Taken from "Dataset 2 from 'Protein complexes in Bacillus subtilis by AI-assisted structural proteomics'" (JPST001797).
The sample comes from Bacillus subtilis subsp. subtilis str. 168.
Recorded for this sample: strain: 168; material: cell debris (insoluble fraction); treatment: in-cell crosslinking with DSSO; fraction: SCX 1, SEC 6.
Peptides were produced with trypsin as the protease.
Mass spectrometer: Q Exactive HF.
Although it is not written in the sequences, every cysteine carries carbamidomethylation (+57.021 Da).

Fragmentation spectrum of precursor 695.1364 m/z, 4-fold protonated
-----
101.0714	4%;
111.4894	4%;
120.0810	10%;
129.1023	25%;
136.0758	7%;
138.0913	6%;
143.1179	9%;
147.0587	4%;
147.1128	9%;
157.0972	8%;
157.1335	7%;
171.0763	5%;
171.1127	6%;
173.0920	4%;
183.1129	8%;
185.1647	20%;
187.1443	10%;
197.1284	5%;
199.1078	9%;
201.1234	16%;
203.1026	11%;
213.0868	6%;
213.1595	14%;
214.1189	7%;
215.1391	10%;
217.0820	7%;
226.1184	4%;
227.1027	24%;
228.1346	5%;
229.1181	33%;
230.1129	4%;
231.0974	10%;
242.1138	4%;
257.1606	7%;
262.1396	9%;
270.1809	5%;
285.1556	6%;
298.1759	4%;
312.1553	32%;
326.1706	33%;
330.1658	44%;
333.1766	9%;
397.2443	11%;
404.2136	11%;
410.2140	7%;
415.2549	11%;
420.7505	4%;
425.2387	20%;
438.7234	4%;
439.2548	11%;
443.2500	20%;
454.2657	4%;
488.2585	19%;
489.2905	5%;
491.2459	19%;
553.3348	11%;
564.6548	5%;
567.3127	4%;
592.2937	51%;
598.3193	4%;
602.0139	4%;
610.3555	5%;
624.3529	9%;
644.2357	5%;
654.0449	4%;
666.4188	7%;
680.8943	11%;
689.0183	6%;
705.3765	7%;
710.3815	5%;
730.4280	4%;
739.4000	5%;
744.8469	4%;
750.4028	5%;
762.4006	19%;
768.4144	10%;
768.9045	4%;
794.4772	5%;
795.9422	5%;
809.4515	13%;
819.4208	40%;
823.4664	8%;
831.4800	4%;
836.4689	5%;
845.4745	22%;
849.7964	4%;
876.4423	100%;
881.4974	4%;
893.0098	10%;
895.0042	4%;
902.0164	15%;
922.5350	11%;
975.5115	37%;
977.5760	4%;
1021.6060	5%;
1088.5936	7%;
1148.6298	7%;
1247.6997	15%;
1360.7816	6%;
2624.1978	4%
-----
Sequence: LDTLPEVIQQKPDLVIVGGGITSAADK
Conf.: very strong
Modifications: none; Molecular formula: C123H209N31O41; Monoisotopic mass: 2776.5222 Da; Precursor error: -2.1 ppm; Cleavages seen: 19 of 26; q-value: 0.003; Species: Bacillus subtilis; Measured neutral mass: 2776.516 Da; Residues whose order the peaks leave open: L1-D2, P5-V7, Q9-D13
What each peak is: 876.4423 is y10 | 592.2937 is y6 | 330.1658 is b3 | 819.4208 is y9 | 975.5115 is y11 | 229.1181 is b2 | 326.1706 is int(PEV) | 312.1553 is b3-H2O | 129.1023 is y1-H2O | 227.1027 is int(PE) | 845.4745 is b15 2+ | 443.2500 is b4 | 425.2387 is b4-H2O | 185.1647 is int(VI-CO) | 488.2585 is y11 2+ | 762.4006 is y8 | 491.2459 is y5 | 201.1234 is a2 | 902.0164 is b16 2+ | 1247.6997 is b11-H2O | 213.1595 is int(VI) | 404.2136 is y4 | 415.2549 is a4 | 439.2548 is int(LPEV) | 215.1391 is int(TL) | 187.1443 is int(TL-CO) | 768.4144 is b7 | 893.0098 is b16-H2O 2+ | 262.1396 is y2 | 147.1128 is y1 | 143.1179 is int(GI-CO) | 199.1078 is int(PE-CO) | 624.3529 is b11-H2O 2+ | 333.1766 is y3 | 157.0972 is int(VG) | 705.3765 is y7 | 1088.5936 is y12 | 257.1606 is int(QK) | 410.2140 is y9 2+ | 217.0820 is int(DT) | 214.1189 is int(VGG) | 285.1556 is int(GGGI) | 213.0868 is int(PD) | 171.1127 is int(GI) | 197.1284 is int(TL-H2O) | 836.4689 is b15-H2O 2+ | 750.4028 is b7-H2O | 795.9422 is b14 2+ | 270.1809 is int(IVG) | 739.4000 is b13 2+ | 228.1346 is int(GGI) | 438.7234 is y10 2+ | 230.1129 is int(SAA) | 881.4974 is b8 | 567.3127 is int(PEVIQ) | 101.0714 is Imm-Q | 454.2657 is int(KPDL)